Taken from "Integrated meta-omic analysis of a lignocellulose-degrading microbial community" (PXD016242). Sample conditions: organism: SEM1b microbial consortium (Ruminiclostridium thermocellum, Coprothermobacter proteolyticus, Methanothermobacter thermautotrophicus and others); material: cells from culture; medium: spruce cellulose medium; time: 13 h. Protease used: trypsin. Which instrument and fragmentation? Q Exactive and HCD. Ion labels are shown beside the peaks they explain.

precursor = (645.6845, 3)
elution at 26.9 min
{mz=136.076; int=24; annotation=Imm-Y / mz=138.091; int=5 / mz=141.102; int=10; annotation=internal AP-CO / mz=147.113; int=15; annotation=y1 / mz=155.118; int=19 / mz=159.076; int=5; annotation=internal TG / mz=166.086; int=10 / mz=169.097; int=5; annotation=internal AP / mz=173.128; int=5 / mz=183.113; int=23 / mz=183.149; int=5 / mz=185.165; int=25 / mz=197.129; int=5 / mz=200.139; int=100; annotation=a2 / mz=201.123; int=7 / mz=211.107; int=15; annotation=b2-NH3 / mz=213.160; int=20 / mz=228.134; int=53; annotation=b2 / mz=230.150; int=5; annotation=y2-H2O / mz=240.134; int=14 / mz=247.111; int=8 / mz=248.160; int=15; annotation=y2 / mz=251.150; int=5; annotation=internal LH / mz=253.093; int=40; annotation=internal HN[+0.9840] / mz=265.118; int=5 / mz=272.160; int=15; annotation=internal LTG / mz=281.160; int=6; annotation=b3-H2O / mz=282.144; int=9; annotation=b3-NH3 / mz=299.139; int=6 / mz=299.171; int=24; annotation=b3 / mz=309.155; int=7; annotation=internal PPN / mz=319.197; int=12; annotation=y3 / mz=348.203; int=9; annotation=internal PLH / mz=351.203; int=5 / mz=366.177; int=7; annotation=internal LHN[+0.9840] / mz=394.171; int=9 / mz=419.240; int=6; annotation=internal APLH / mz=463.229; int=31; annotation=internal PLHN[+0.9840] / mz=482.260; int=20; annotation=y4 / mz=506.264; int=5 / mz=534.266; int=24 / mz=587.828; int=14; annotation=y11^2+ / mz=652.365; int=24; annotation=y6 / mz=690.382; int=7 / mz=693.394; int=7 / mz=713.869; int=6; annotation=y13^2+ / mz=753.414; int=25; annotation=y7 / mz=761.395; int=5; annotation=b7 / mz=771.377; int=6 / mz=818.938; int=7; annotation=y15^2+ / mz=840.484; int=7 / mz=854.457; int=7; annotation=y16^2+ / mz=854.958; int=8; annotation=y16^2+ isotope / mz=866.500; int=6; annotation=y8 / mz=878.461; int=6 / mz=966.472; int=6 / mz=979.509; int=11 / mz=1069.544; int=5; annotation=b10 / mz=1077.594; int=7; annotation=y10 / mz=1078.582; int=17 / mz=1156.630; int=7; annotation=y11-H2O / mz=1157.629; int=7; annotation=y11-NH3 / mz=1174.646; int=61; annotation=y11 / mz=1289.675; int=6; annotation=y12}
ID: NLAPLHN[+0.9840]PPNLTGIYATK - confident, 99%
Modified residues: deamidation on N7
Theoretical neutral mass: 1934.0262 Da
Mass error: +2.8 ppm
Matched intensity: 70%
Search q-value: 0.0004
Protein's organism: Coprothermobacter proteolyticus
Observed mass: 1934.032 Da
Residues the ladder does not order: N1-L2, P4-L5, P9-N10, G13-I14